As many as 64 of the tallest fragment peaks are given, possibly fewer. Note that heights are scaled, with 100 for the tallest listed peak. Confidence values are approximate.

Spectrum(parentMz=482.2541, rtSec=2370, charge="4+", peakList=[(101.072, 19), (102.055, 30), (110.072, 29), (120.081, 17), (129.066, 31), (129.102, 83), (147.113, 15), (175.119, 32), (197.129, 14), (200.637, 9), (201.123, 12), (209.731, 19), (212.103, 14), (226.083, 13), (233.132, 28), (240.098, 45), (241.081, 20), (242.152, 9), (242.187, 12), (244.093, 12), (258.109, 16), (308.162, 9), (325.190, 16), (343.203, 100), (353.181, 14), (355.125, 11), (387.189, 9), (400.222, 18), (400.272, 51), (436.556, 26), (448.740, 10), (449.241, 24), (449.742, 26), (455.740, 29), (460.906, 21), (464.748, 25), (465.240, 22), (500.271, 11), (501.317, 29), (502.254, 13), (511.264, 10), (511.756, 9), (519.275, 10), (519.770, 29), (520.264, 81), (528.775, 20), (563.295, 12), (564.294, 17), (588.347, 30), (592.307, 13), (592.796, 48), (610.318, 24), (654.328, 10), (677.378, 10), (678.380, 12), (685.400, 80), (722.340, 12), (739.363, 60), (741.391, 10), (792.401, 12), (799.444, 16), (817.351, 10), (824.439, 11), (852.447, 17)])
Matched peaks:
175.119,y1
200.637,y3++
501.317,y4
588.347,y5
685.400,y6
343.203,y6++
799.444,y7
400.222,y7++
464.748,y8++
528.775,y9++
519.275,y13+++
258.109,b2
455.740,y8-H2O++
519.770,y9-H2O++
520.264,y9-NH3++
240.098,b2-H2O
241.081,b2-NH3
353.181,b3-H2O
610.318,b5-H2O
739.363,b6-H2O
852.447,b7-H2O
102.055,a1
212.103,internal-NP
226.083,internal-EN-H2O
242.152,internal-QL
242.187,internal-LK
244.093,internal-EN
387.189,internal-KEE
500.271,internal-LKEE
101.072,imm Q
Rank 1: EQLKEELQENPSTPKR, 99%
Formula: C81H136N24O30
Theoretical neutral mass: 1924.9854 Da
Precursor error: +1.0 ppm
Share of listed intensity explained: 55%
Bonds covered: 10 of 15
Protein match: Serine/threonine-protein kinase TAO2 (TAOK2, Q9UL54)
Protein positions: 592-607
Organism: Homo sapiens
Observed mass: 1924.987 Da

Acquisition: Origin (species): Homo sapiens. Sample details: material: cultured breast cancer cells. The enzyme used for digestion was trypsin. Note that fragmentation was by HCD.